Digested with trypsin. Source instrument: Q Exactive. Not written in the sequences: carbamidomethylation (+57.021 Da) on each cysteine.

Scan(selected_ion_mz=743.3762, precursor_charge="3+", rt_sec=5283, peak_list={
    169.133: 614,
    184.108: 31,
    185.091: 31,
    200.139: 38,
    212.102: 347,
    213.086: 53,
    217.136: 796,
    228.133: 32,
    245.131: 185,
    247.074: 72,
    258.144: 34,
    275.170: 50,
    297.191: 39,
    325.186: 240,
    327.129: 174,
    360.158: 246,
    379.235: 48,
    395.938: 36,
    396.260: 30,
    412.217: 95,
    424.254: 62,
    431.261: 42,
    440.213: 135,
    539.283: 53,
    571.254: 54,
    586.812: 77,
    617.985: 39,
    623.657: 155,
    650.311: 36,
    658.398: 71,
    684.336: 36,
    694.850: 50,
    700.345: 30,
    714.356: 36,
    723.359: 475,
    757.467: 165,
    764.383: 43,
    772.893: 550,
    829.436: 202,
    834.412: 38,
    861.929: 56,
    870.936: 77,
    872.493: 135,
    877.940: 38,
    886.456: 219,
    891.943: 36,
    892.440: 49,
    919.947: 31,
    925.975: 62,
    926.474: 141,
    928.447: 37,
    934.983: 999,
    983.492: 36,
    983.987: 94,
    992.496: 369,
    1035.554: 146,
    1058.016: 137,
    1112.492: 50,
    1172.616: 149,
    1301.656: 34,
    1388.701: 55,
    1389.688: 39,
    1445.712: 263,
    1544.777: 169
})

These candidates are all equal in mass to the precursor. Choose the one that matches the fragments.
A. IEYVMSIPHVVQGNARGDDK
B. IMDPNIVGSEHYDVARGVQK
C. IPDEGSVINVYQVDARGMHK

Candidate B.

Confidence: 99%
Marked peaks:
internal-PN-CO	184.108
internal-DP-CO	185.091
internal-NI-CO	200.139
internal-PN	212.102
internal-DP	213.086
a2	217.136
internal-NI	228.133
b2	245.131
internal-MD	247.074
y2-NH3	258.144
y2	275.170
internal-PNI	325.186
internal-DPN	327.129
b3	360.158
y7++	379.235
internal-PNIV	424.254
y4	431.261
internal-DPNI	440.213
b5	571.254
y10++	586.812
y17+++	623.657
y6	658.398
b6	684.336
y12++	694.850
y13-H2O++	714.356
y13++	723.359
y7	757.467
y14-NH3++	764.383
y14++	772.893
y15++	829.436
y8	872.493
y16-NH3++	877.940
y16++	886.456
y17-H2O++	925.975
y17-NH3++	926.474
y17++	934.983
y18-H2O++	983.492
y18-NH3++	983.987
y18++	992.496
y9	1035.554
y19++	1058.016
y10	1172.616
y11	1301.656
y12	1388.701
y13	1445.712
y14	1544.777